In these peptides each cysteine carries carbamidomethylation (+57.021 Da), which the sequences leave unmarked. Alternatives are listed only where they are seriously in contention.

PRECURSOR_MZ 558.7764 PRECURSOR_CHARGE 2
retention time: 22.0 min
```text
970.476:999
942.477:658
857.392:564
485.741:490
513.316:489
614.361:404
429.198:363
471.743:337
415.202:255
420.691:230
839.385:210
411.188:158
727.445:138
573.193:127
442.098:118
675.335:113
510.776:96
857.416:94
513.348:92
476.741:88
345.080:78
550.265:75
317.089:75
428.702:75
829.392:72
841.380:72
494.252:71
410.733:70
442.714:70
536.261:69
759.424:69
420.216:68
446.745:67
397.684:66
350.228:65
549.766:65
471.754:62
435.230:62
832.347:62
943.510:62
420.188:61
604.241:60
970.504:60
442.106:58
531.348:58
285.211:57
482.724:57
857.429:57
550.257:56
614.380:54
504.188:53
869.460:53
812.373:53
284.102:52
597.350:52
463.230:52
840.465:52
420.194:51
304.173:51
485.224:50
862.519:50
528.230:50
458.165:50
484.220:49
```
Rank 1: RKLDTY(+79.97)LQ
Reliability: near certain
Other candidates: nothing close
Precursor error: +0.6 ppm | Intensity explained: 58% | Bond coverage: 5 of 7 | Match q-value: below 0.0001 | Source protein: Glycogenin-1 (GYG1, P46976) | Neutral mass: 1115.538 Da
Annotation: b6-H2O++ = 420.19; b6-NH3++ = 420.69; b6++ = 429.20; internal TY(+79.97)L = 458.17; b7-H2O++ = 476.74; b7++ = 485.74; b4 = 513.32; prec-H2O++ = 549.77; prec-NH3++ = 550.27; internal LDTY(+79.97) = 573.19; y4 = 604.24; b5 = 614.36; a6 = 829.39; y6 = 832.35; b6-H2O = 839.39; b6 = 857.39; a7 = 942.48; b7 = 970.48

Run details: The sample material stems from Homo sapiens. Sample details: strain: HEK293T; material: cell lysate; extract: TiO2 phosphopeptide enrichment. Cleaved with trypsin.